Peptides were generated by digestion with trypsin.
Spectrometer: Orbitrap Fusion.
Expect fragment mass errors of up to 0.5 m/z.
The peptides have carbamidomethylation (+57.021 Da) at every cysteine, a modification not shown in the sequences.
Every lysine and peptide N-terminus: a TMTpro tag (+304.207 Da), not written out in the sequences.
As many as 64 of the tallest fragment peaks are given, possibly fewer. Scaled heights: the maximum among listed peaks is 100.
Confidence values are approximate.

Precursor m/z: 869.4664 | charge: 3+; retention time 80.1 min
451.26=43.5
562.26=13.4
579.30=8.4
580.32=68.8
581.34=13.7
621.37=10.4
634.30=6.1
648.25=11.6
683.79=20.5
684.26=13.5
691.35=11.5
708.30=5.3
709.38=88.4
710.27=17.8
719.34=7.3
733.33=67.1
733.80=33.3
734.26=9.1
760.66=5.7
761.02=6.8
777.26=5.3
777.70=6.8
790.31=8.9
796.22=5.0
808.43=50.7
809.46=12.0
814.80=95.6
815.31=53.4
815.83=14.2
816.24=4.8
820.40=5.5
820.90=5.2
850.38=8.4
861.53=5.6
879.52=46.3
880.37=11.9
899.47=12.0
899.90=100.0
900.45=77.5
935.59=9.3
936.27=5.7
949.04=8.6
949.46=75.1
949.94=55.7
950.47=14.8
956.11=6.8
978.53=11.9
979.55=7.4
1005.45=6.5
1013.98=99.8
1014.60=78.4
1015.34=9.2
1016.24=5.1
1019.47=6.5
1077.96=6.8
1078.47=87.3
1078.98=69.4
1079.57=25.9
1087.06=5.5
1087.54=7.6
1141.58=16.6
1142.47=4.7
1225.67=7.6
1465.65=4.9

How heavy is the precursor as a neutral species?
M = (m/z − 1.00728) × 3 = 2605.377 Da.

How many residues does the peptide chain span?
A total of 18 residues.

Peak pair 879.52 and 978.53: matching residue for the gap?
They sit 99.01 apart, and that matches valine (V) (residue mass 99.07).

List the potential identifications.
* QGHFYGETAAVYVAVEEK, probability 99%

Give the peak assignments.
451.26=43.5 y1
562.26=13.4 b7++ or y2-H2O
579.30=8.4 ?
580.32=68.8 y2
581.34=13.7 y2 isotope
621.37=10.4 ?
634.30=6.1 ?
648.25=11.6 b9++
683.79=20.5 b10++
684.26=13.5 ?
691.35=11.5 y3-H2O
708.30=5.3 ?
709.38=88.4 y3
710.27=17.8 y3 isotope
719.34=7.3 ?
733.33=67.1 b11++
733.80=33.3 ?
734.26=9.1 ?
760.66=5.7 ?
761.02=6.8 ?
777.26=5.3 ?
777.70=6.8 ?
790.31=8.9 ?
796.22=5.0 ?
808.43=50.7 y4
809.46=12.0 y4 isotope
814.80=95.6 b12++
815.31=53.4 ?
815.83=14.2 ?
816.24=4.8 ?
820.40=5.5 ?
820.90=5.2 ?
850.38=8.4 ?
861.53=5.6 y5-H2O
879.52=46.3 y5
880.37=11.9 y5 isotope
899.47=12.0 ?
899.90=100.0 b14++
900.45=77.5 ?
935.59=9.3 ?
936.27=5.7 ?
949.04=8.6 ?
949.46=75.1 b15++
949.94=55.7 ?
950.47=14.8 ?
956.11=6.8 ?
978.53=11.9 y6
979.55=7.4 y6 isotope
1005.45=6.5 ?
1013.98=99.8 b16++
1014.60=78.4 ?
1015.34=9.2 ?
1016.24=5.1 ?
1019.47=6.5 ?
1077.96=6.8 ?
1078.47=87.3 b17++
1078.98=69.4 ?
1079.57=25.9 ?
1087.06=5.5 ?
1087.54=7.6 y17++
1141.58=16.6 y7
1142.47=4.7 y7 isotope
1225.67=7.6 ?
1465.65=4.9 b11

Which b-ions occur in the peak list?
b9, b10, b11, b12, b14, b15, b16 and b17.

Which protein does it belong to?
Polymeric immunoglobulin receptor (PIGR, F6WY82), residues 548 to 565.

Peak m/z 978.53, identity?
For m/z 978.53, the assignment is y6: the last 6 residues (VAVEEK), charge 1+.

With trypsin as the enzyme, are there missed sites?
The peptide contains none.